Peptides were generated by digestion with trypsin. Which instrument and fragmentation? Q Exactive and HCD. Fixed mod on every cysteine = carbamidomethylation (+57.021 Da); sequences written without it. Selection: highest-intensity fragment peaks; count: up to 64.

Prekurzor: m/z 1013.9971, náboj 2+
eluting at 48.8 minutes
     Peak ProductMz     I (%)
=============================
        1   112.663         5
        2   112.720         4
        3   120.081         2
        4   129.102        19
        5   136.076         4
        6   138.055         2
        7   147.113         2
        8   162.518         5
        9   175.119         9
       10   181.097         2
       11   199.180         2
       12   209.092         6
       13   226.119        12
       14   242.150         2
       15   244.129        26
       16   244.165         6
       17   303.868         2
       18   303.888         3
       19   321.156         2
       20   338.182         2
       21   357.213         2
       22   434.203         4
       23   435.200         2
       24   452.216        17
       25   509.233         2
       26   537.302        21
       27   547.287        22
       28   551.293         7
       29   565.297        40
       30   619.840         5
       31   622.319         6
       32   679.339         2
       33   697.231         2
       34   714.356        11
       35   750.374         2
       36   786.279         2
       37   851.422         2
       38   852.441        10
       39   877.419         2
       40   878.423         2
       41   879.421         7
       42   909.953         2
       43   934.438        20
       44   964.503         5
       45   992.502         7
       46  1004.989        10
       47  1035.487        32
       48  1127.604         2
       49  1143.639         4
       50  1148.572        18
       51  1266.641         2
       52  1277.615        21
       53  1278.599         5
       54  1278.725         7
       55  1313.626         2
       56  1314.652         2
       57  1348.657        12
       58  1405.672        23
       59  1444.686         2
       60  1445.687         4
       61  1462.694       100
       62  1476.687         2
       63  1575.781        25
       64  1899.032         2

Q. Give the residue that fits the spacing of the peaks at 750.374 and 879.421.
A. Gap of 129.047 observed, consistent with residue mass 129.043 for glutamate (E).

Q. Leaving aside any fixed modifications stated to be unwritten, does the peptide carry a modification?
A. Yes - cyclisation to pyroglutamate on the N-terminus.

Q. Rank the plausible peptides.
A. [-17.0265]-QPDKIGGAEITGYYVNYR
How sure: confident

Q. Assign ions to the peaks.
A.
m/z 1462.694: y13
m/z 565.297: b5
m/z 1035.487: y8
m/z 244.129: int DK
m/z 1575.781: b15
m/z 1405.672: y12
m/z 1277.615: y10
m/z 537.302: a5
m/z 934.438: y7
m/z 1148.572: y9
m/z 452.216: b4
m/z 1348.657: y11
m/z 714.356: y5
m/z 1004.989: precursor-H2O++
m/z 852.441: y15++
m/z 175.119: y1
m/z 879.421: b9
m/z 551.293: y4
m/z 992.502: b10
m/z 622.319: b6
m/z 209.092: b2
m/z 964.503: a10
m/z 136.076: imm Y
m/z 434.203: b4-H2O
m/z 750.374: b8
m/z 909.953: y16++
m/z 181.097: a2
m/z 877.419: y6
m/z 338.182: y2
m/z 851.422: a9
m/z 1476.687: b14
m/z 321.156: y2-NH3
m/z 435.200: y3-NH3
m/z 1313.626: b13
m/z 679.339: b7
m/z 357.213: int DKI
m/z 1444.686: y13-H2O

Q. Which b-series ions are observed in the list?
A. b2, b4, b5, b6, b7, b8, b9, b10, b13, b14 and b15.

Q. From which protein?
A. Myomesin-1 (MYOM1, P52179), residues 956 to 973.

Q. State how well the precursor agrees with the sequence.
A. A theoretical m/z of 1013.9971 puts the error at 0.0 ppm.